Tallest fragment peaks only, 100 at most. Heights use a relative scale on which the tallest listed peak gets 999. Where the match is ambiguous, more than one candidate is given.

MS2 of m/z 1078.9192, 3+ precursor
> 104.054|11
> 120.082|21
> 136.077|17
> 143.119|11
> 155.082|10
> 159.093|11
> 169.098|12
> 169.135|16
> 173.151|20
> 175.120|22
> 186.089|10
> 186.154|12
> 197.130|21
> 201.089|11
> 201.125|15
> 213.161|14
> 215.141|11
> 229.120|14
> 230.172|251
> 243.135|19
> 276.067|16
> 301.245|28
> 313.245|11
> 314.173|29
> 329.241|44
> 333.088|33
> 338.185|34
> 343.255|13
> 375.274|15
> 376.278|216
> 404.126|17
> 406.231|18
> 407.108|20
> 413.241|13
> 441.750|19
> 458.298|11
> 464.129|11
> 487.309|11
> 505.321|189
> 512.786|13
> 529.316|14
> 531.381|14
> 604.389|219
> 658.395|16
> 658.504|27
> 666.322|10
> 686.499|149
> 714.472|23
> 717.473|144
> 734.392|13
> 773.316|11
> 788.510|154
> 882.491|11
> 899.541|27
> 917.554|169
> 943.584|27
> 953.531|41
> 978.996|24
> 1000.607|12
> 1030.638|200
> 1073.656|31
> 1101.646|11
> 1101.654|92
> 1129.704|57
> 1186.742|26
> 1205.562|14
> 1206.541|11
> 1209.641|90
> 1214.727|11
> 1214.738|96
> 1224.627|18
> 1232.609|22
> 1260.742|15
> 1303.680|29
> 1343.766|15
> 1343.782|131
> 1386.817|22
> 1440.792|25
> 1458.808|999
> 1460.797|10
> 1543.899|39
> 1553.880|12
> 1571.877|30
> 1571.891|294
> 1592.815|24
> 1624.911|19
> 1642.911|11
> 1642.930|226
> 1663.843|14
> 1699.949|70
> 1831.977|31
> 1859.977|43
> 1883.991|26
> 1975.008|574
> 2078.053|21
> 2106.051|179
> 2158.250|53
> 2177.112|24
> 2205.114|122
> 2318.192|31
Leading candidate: (tmt)-VK(tmt)PC(cam)GTLEDLAGC(cam)DMVLEAIVEK(tmt) (near certain, 99%)
Modifications: a TMT 6/10/11-plex tag on the N-terminus, a TMT 6/10/11-plex tag on K2, carbamidomethylation on C4, carbamidomethylation on C13 and a TMT 6/10/11-plex tag on K23
Elemental formula: C132[13C]12H243N30[15N]3O43S3
Intensity explained: 85%
Source protein: 3-hydroxyacyl-CoA dehydrogenase (paaH2, Q0KCM8)
Protein positions: 74-96
Organism: Cupriavidus necator
Measured neutral mass: 3233.736 Da
Order not fixed by the main ion series: P3-C4
Labelled peaks:
mz,ion
104.054,Imm-M
197.130,int(TL-H2O)
201.089,int(EA)
201.125,int(DL-CO)
213.161,int(VL)
215.141,int(TL)
229.120,int(DL)
230.172,tag ion
243.135,int(LE)
276.067,int(C(cam)D)
301.245,a1
314.173,int(LEA)
329.241,b1
333.088,int(GC(cam)D)
376.278,y1
404.126,int(AGC(cam)D)
407.108,int(C(cam)DM)
413.241,int(VLEA)
464.129,int(GC(cam)DM)
487.309,y2-H2O
505.321,y2
604.389,y3
658.504,a2
686.499,b2
717.473,y4
788.510,y5
899.541,y6-H2O
917.554,y6
943.584,b4
978.996,b14-H2O²⁺
1000.607,b5
1030.638,y7
1073.656,a6
1101.646,b6
1129.704,y8
1186.742,a7
1214.738,b7
1260.742,y9
1343.782,b8
1440.792,b9-H2O
1458.808,b9
1543.899,a10
1553.880,b10-H2O
1571.891,b10
1592.815,y12
1624.911,b11-H2O
1642.930,b11
1699.949,b12
1831.977,a13
1859.977,b13
1975.008,b14
2078.053,a15
2106.051,b15
2177.112,a16
2205.114,b16
2318.192,b17

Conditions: The sample originates from Cupriavidus necator H16. Sample details: strain: H16; material: cells. The proteins underwent trypsin digestion. Tandem mass spectra were obtained on Q Exactive. Fragment m/z values are singly charged equivalents where a charge could be assigned, and as recorded otherwise.